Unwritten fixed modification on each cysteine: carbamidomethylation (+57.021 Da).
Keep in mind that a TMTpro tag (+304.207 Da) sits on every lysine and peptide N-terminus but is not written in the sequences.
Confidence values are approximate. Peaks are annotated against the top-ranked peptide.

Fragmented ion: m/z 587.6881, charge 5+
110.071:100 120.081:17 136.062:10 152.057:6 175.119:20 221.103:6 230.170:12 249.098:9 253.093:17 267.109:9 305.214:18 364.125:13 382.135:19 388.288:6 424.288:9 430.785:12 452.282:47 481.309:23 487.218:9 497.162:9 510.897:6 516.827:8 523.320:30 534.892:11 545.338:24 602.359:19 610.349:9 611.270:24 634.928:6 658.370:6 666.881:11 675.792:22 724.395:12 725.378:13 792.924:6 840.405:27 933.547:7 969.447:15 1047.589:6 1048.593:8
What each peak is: 175.119 = y1 +R, 430.785 = y5++, 481.309 = y6++ +T, 516.827 = y7++ +A, 545.338 = y8++ +G, 602.359 = y9++ +N, 666.881 = y10++ +E, 724.395 = y11++ +D, 792.924 = y12++ +H, 452.282 = b1 +F, 523.320 = b2 +A, 610.349 = b3 +S, 725.378 = b4 +D, 840.405 = b5 +D, 969.447 = b6 +E, 611.270 = b8++ +HD, 675.792 = b9++ +E, 534.892 = b11+++ +HD, 634.928 = b14+++ +ENG, 658.370 = y10-NH3++, 424.288 = a1, 249.098 = int EH-H2O, 253.093 = int HD, 267.109 = int EH, 364.125 = int DEH-H2O, 382.135 = int DEH, 497.162 = int DDEH, 110.071 = imm(H), 120.081 = imm(F), 305.214 = whole tag
Candidate sequences:
1) FASDDEHDEHDENGATGPVKR (99%)
Molecular formula: C111[13C]14H190N32[15N]4O45
Theoretical neutral mass: 2933.4037 Da
Matched intensity: 88%
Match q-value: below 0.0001
Organism: Homo sapiens

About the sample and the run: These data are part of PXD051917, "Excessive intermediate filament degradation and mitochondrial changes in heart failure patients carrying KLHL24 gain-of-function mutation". The sample originates from Homo sapiens. The proteins had been digested by trypsin. Fragmentation: HCD; instrument: Orbitrap Exploris 480.